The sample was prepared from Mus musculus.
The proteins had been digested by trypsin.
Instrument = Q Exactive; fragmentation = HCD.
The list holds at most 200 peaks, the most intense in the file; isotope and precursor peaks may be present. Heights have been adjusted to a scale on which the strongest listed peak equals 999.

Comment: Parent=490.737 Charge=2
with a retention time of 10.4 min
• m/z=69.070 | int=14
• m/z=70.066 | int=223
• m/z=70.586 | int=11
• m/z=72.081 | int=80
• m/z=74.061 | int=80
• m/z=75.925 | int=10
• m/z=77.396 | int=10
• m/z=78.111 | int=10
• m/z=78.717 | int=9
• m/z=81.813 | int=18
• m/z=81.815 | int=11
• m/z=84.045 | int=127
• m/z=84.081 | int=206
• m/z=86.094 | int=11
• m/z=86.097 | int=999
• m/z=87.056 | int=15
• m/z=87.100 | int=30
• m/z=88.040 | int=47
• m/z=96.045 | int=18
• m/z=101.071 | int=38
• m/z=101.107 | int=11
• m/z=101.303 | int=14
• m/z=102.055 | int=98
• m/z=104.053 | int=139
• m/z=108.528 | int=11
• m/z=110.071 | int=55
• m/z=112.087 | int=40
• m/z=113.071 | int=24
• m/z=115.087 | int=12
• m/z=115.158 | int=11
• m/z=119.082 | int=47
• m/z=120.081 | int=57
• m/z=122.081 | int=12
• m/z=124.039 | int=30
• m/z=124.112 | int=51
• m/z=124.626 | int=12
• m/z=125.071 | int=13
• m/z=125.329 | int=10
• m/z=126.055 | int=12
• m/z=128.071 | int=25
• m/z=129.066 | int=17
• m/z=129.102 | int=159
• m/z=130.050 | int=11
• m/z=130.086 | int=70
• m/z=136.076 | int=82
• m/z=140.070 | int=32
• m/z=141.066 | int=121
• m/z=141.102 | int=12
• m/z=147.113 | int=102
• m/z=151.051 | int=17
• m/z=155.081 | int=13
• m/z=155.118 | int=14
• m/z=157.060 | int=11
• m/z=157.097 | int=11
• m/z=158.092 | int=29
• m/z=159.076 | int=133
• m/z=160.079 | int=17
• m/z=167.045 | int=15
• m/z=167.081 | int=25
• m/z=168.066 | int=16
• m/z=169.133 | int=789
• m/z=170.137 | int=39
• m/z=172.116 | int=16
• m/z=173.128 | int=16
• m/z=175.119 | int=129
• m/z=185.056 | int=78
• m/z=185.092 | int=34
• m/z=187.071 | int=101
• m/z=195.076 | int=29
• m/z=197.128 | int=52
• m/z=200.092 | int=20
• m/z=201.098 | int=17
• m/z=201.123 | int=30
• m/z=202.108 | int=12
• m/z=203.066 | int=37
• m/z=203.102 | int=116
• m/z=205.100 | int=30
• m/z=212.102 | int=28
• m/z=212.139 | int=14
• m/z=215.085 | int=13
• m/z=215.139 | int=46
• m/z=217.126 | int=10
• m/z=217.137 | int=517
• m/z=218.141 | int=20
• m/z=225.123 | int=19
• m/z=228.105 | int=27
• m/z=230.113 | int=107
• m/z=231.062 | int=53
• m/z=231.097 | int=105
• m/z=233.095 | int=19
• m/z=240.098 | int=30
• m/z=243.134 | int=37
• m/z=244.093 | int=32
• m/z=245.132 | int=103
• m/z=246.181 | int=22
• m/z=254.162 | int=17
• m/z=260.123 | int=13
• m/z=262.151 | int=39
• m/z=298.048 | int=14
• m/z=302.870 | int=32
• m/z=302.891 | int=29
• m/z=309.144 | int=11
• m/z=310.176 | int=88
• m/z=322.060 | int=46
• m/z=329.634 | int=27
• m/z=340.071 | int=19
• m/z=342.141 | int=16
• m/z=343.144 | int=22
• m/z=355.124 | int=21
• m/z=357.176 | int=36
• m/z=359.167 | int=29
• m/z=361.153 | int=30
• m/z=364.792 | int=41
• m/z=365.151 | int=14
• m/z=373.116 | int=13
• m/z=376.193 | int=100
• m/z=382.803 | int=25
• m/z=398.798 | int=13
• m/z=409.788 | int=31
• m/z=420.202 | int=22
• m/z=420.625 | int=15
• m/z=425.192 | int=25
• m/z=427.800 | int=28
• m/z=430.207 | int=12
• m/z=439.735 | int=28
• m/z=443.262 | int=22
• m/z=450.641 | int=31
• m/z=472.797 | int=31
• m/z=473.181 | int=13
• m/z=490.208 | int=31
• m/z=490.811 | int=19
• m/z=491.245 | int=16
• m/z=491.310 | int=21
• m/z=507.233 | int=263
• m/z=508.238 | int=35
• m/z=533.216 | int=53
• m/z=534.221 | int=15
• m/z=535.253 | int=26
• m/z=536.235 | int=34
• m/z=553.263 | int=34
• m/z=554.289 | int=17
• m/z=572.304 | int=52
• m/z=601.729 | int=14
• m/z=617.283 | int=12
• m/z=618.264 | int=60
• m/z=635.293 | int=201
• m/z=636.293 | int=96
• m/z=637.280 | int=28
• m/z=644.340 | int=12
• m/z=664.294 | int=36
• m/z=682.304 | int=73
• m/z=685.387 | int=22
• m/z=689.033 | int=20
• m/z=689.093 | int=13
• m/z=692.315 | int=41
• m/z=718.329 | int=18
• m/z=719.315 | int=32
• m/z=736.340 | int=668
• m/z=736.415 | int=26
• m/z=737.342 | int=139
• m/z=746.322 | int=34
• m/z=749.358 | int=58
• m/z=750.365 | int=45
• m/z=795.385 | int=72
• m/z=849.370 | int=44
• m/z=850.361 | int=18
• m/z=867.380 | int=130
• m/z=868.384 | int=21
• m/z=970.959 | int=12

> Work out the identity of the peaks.
175.12 y1 +R | 262.15 y2 +S | 376.19 y3 +N | 507.23 y4 +M | 635.29 y5 +Q | 736.34 y6 +T | 867.38 y7 +M | 245.13 b2 +LM | 719.32 b6 | 158.09 y1-NH3 | 359.17 y3-NH3 | 617.28 y5-H2O | 618.26 y5-NH3 | 309.14 y5-H2O++ | 718.33 y6-H2O | 849.37 y7-H2O | 850.36 y7-NH3 | 425.19 y7-H2O++ | 217.14 a2 | 205.10 internal MT-CO | 212.10 internal TQ-H2O | 215.09 internal MT-H2O | 230.11 internal TQ | 233.10 internal MT | 343.14 internal MTQ-H2O | 361.15 internal MTQ | 74.06 Imm-T | 84.05 Imm-Q-NH3 | 86.10 Imm-L/I | 87.06 Imm-N | 101.07 Imm-Q | 104.05 Imm-M | 112.09 Imm-R-NH3 | 87.10 Imm-L/I isotope | 218.14 a2 isotope | 508.24 y4 isotope | 636.29 y5 isotope | 737.34 y6 isotope | 868.38 y7 isotope

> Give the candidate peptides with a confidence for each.
LMTQMNSR
Estimated confidence: 99%

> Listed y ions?
y1, y2, y3, y4, y5, y6 and y7.